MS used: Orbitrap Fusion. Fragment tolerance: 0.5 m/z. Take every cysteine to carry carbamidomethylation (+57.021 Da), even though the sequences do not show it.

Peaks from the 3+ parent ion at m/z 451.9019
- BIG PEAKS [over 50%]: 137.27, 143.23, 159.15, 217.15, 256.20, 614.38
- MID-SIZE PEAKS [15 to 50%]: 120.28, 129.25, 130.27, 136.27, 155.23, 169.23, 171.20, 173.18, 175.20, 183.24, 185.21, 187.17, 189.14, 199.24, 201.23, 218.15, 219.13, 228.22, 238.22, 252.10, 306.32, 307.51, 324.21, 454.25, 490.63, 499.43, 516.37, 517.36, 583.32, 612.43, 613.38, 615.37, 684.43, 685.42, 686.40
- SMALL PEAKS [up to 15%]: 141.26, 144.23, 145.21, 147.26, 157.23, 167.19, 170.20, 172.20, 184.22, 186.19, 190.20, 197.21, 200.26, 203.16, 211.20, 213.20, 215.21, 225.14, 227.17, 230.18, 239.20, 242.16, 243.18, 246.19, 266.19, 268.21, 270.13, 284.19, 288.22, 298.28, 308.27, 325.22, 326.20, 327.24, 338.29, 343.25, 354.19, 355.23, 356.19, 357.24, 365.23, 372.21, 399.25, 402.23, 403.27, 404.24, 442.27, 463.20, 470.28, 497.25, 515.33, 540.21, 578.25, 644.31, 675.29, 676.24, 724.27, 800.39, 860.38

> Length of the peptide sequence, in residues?
Length: 13 residues.

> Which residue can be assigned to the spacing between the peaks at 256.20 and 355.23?
Delta = 99.03; match: valine (V) (residue mass 99.07).

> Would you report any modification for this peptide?
Yes. Modification list: a heavy SILAC label on K13.

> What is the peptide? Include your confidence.
GLSVHTDMASVTK[Label:13C(6)15N(2)] (99%)

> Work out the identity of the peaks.
y1-H2O 137.27
a2 143.23
y1 155.23
b2 171.20
a3 230.18
y2 256.20
b6++ 298.28
y3 355.23
b4 357.24
y4 442.27
y9++ 499.43
y6 644.31
y8 860.38